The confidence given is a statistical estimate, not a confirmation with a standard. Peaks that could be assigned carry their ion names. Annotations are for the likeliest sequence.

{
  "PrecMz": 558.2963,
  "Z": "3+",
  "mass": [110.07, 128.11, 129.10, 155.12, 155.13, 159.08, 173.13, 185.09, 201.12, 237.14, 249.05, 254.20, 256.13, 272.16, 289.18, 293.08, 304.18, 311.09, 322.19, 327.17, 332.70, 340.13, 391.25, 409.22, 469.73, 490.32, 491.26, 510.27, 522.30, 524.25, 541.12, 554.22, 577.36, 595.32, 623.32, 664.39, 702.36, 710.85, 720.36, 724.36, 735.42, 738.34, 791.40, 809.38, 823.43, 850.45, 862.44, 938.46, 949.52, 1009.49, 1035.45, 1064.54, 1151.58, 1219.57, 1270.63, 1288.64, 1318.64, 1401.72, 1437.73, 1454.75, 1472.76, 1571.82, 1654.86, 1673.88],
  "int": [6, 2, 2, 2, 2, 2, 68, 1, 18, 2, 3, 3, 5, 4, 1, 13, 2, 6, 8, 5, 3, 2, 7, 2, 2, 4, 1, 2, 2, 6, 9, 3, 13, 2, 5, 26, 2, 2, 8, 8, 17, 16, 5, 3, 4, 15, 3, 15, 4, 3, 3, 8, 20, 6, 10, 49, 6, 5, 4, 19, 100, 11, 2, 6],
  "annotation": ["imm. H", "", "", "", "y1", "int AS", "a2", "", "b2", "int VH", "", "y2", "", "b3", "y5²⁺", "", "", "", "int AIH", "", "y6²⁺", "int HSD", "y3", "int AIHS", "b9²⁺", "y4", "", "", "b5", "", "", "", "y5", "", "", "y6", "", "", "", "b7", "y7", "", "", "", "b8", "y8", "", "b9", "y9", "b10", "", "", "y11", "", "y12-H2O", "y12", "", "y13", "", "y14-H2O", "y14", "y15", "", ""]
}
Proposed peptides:
- TVAIHSDVDASSVHVK[Label:13C(6)15N(2)] (confidence 99%)
Modified residues: a heavy SILAC label on K16 | Elemental formula: C65[13C]6H117N19[15N]2O25 | Mass error: -0.0 ppm | Explained intensity: 76% | Bonds covered: 14 of 15 | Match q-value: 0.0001 | Species: Homo sapiens | Measured neutral mass: 1671.867 Da

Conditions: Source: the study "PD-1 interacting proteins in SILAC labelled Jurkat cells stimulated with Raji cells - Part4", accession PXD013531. Source organism: Homo sapiens. Sample details: strain: Jurkat T cells with heavy-labelled Raji B cells; material: PD-1-OST affinity-purified complexes from cell lysate; extract: Strep-Tactin affinity purification. Enzyme used for proteolysis: trypsin. These spectra were measured on Orbitrap Fusion Lumos. Processing: isotope clusters collapsed and converted to charge 1; other peaks left as measured.